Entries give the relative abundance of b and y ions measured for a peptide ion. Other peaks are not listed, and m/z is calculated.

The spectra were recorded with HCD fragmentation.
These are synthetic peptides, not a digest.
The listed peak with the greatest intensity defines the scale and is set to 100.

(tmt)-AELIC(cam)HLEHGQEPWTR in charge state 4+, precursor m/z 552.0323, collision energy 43
175.119: 37 (y1)
276.167: 16 (y2)
280.153: 11 (y4++)
301.207: 17 (b1)
430.250: 100 (b2)
437.214: 2 (y7++)
444.903: 2 (b9+++)
462.246: 23 (y3)
477.257: 23 (b6++)
505.744: 4 (y8++)
533.799: 8 (b7++)
543.334: 78 (b3)
559.299: 74 (y4)
598.321: 15 (b8++)
656.418: 33 (b4)
666.850: 2 (b9++)
688.341: 7 (y5)
695.361: 4 (b10++)
759.390: 1 (b11++)
816.449: 24 (b5)
873.421: 13 (y7)
953.508: 4 (b6)
1010.480: 5 (y8)
1066.592: 2 (b7)
1139.523: 4 (y9)
1195.634: 2 (b8)
1252.607: 2 (y10)

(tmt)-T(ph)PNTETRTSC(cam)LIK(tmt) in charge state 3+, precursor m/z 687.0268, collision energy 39
376.276: 96 (y1)
411.184: 54 (b1)
489.360: 45 (y2)
553.831: 4 (y7++)
602.444: 20 (y3)
604.355: 74 (y8++)
622.280: 3 (b3)
668.876: 11 (y9++)
719.400: 13 (y10++)
762.474: 12 (y4)
776.422: 21 (y11++)
824.948: 100 (y12++)
849.507: 14 (y5)
950.554: 16 (y6)

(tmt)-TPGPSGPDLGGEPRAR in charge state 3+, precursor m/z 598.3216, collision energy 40
175.119: 50 (y1)
246.156: 16 (y2)
250.159: 74 (y4++)
331.218: 100 (b1)
371.701: 8 (y7++)
402.257: 1 (y3)
428.243: 66 (y8++)
485.292: 86 (b3)
499.310: 42 (y4)
534.283: 6 (y10++)
562.794: 7 (y11++)
582.345: 2 (b4)
606.310: 5 (y12++)
628.353: 4 (y5)
654.836: 7 (y13++)
669.377: 32 (b5)
683.347: 20 (y14++)
685.374: 10 (y6)
731.873: 14 (y15++)
742.395: 25 (y7)
774.404: 3 (b14++)
809.923: 2 (b15++)
855.480: 21 (y8)
938.478: 26 (b8)
970.506: 5 (y9)
1051.562: 10 (b9)
1067.559: 5 (y10)
1124.581: 3 (y11)
1211.613: 3 (y12)

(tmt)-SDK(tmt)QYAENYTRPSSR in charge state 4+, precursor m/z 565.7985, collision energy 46
175.119: 52 (y1)
223.622: 7 (y4++)
262.151: 8 (y2)
301.672: 6 (y5++)
317.202: 11 (b1)
349.183: 12 (y3)
352.196: 5 (y6++)
395.247: 33 (b3++)
432.229: 49 (b2)
433.728: 6 (y7++)
446.236: 100 (y4)
459.276: 75 (b4++)
490.749: 23 (y8++)
540.808: 42 (b5++)
555.270: 3 (y9++)
576.327: 27 (b6++)
590.789: 6 (y10++)
602.337: 3 (y5)
610.322: 6 (y13+++)
640.848: 24 (b7++)
672.321: 5 (y11++)
696.025: 6 (b14+++)
697.869: 20 (b8++)
736.350: 3 (y12++)
779.401: 2 (b9++)
829.925: 3 (b10++)
866.448: 1 (y7)
980.491: 2 (y8)
1180.571: 1 (y10)

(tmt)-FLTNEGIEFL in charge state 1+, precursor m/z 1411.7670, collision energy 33
279.170: 2 (y2)
377.239: 76 (b1)
490.323: 66 (b2)
591.370: 51 (b3)
705.413: 47 (b4)
834.456: 70 (b5)
891.477: 100 (b6)
1004.561: 57 (b7)
1133.604: 65 (b8)
1280.672: 21 (b9)

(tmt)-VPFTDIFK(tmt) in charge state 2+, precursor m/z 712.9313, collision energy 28
329.239: 100 (b1)
376.276: 6 (y1)
523.344: 7 (y2)
548.816: 11 (y7++)
573.360: 2 (b3)
636.428: 17 (y3)
674.407: 2 (b4)
751.455: 3 (y4)
789.434: 12 (b5)
852.503: 4 (y5)
902.518: 1 (b6)
999.571: 2 (y6)
1049.587: 1 (b7)
1096.624: 67 (y7)

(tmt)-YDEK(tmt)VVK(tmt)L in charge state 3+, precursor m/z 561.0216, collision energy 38
393.234: 20 (b1)
489.360: 34 (y2)
497.784: 23 (b4++)
508.260: 71 (b2)
522.881: 29 (y5++)
547.318: 27 (b5++)
587.402: 100 (y6++)
588.428: 38 (y3)
596.853: 31 (b6++)
637.303: 16 (b3)
644.916: 30 (y7++)
687.497: 15 (y4)
994.561: 3 (b4)
1093.629: 3 (b5)
1192.698: 3 (b6)

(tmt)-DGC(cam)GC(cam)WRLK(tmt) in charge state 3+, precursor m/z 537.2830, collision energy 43
323.234: 4 (y3++)
345.197: 40 (b1)
376.276: 100 (y1)
402.219: 14 (b2)
416.274: 10 (y4++)
489.360: 78 (y2)
496.289: 2 (y5++)
524.800: 7 (y6++)
561.245: 17 (b7++)
562.249: 30 (b3)
604.815: 3 (y7++)
619.271: 34 (b4)
633.326: 42 (y8++)
645.461: 1 (y3)
779.301: 29 (b5)
831.540: 1 (y4)
965.381: 4 (b6)

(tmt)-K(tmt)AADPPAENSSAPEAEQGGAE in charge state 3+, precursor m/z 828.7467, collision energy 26
148.060: 6 (y1)
219.098: 4 (y2)
276.119: 1 (y3)
333.140: 7 (y4)
422.768: 22 (b4++)
461.199: 9 (y5)
555.340: 3 (b7++)
590.242: 3 (y6)
619.861: 3 (b8++)
661.279: 2 (y7)
676.882: 5 (b9++)
720.398: 9 (b10++)
763.914: 21 (b11++)
799.433: 100 (b12++)
844.529: 31 (b4)
887.374: 20 (y9)
912.481: 18 (b14++)
947.999: 14 (b15++)
958.411: 2 (y10)
1012.520: 18 (b16++)
1076.550: 10 (b17++)
1105.061: 2 (b18++)
1133.571: 2 (b19++)
1597.859: 1 (b12)

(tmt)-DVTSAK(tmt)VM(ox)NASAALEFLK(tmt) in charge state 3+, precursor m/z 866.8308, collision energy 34
345.197: 73 (b1)
376.276: 100 (y1)
444.266: 26 (b2)
489.360: 42 (y2)
530.824: 49 (b6++)
545.313: 15 (b3)
580.358: 43 (b7++)
632.345: 10 (b4)
636.428: 48 (y3)
653.876: 10 (b8++)
703.382: 11 (b5)
710.897: 10 (b9++)
746.416: 12 (b10++)
765.471: 36 (y4)
789.932: 14 (b11++)
825.450: 15 (b12++)
860.969: 17 (b13++)
878.555: 26 (y5)
917.511: 8 (b14++)
948.555: 3 (y13++)
949.592: 23 (y6)
982.032: 10 (b15++)
1020.629: 17 (y7)
1055.566: 4 (b16++)
1060.640: 4 (b6)
1107.661: 17 (y8)
1127.648: 3 (y17++)
1159.709: 3 (b7)
1178.698: 8 (y9)
1292.741: 9 (y10)

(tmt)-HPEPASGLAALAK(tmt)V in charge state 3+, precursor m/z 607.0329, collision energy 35
118.086: 2 (y1)
297.166: 14 (b3++)
330.236: 2 (y4++)
345.692: 13 (b4++)
367.229: 39 (b1)
381.211: 23 (b5++)
424.727: 9 (b6++)
453.238: 100 (b7++)
464.282: 2 (b2)
475.344: 54 (y2)
509.780: 60 (b8++)
545.298: 63 (b9++)
546.381: 91 (y3)
580.817: 18 (b10++)
593.324: 69 (b3)
659.465: 47 (y4)
730.502: 42 (y5)
761.414: 6 (b5)
801.540: 27 (y6)
848.446: 3 (b6)
905.468: 33 (b7)
914.624: 1 (y7)
1018.552: 6 (b8)
1058.677: 2 (y9)
1089.589: 5 (b9)
1160.626: 5 (b10)

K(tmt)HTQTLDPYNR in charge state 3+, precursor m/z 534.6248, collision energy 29
175.119: 10 (y1)
248.166: 26 (b2++)
298.690: 28 (b3++)
362.719: 19 (b4++)
413.243: 23 (b5++)
469.785: 7 (b6++)
495.324: 44 (b2)
527.298: 100 (b7++)
549.278: 94 (y4)
554.275: 11 (y9++)
596.372: 6 (b3)
664.305: 21 (y5)
777.389: 13 (y6)
878.437: 28 (y7)
1006.495: 8 (y8)

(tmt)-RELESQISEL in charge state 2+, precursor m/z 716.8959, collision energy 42
132.102: 14 (y1)
261.145: 2 (y2)
348.177: 2 (y3)
386.271: 11 (b1)
422.740: 22 (b5++)
486.769: 100 (b6++)
515.314: 6 (b2)
543.311: 13 (b7++)
586.827: 11 (b8++)
628.398: 3 (b3)
757.441: 12 (b4)
844.473: 16 (b5)
972.531: 28 (b6)
1085.615: 2 (b7)
1172.647: 1 (b8)